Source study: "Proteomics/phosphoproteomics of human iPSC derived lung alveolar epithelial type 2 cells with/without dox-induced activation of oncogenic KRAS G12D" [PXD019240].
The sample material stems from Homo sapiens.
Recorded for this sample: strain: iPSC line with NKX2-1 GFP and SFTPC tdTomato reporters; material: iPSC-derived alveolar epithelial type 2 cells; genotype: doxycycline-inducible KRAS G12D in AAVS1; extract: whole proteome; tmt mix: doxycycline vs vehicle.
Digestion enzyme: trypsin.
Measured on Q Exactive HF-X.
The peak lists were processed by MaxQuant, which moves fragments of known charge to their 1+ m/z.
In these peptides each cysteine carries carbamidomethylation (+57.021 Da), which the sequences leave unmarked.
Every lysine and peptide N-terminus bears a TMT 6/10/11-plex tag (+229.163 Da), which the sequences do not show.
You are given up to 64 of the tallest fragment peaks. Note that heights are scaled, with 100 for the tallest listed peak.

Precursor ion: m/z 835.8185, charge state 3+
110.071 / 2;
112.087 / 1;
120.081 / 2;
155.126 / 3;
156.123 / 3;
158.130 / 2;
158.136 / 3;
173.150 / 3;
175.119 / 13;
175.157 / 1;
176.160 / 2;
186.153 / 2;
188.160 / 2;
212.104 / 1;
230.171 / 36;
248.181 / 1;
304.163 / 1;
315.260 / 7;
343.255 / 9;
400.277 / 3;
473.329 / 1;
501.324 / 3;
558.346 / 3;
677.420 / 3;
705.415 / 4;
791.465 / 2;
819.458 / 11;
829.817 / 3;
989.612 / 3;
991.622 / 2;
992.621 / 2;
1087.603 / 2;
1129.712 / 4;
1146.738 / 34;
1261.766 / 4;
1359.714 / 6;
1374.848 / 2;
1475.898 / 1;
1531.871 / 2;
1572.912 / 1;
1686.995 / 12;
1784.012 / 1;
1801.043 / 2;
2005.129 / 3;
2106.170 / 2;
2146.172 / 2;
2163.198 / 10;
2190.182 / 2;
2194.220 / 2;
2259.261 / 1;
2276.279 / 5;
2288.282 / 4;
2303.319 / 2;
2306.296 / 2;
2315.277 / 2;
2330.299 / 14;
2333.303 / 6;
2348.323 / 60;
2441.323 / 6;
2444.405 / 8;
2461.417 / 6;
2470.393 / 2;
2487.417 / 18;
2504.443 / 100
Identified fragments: cleaved tag at 230.171, y5 at 1146.738, y1 at 175.119, y10 at 1686.995, b6 at 819.458, y15 at 2163.198, b1 at 343.255, a1 at 315.260, b11 at 1359.714, y5-NH3 at 1129.712, b5 at 705.415, y6 at 1261.766, b4 at 558.346, b3 at 501.324, a5 at 677.420, parent-H2O 3+ at 829.817, b2 at 400.277, y13 at 2005.129, y7 at 1374.848, y15-NH3 at 2146.172, imm F at 120.081, y14 at 2106.170, y11 at 1801.043, a6 at 791.465, y2 at 304.163, a3 at 473.329, y8 at 1475.898, y11-NH3 at 1784.012, imm R-NH3 at 112.087, y9-NH3 at 1572.912
Peptide call: LGTGFNPNTLDKQKER - 99%
PTMs: only the fixed ones
Molecular formula: C102[13C]12H188N27[15N]3O32
Mass error: +0.7 ppm
Cleavages seen: 12 of 15
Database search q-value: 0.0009
Source protein: Dedicator of cytokinesis protein 7 (DOCK7, Q96N67)
Neutral mass: 2504.434 Da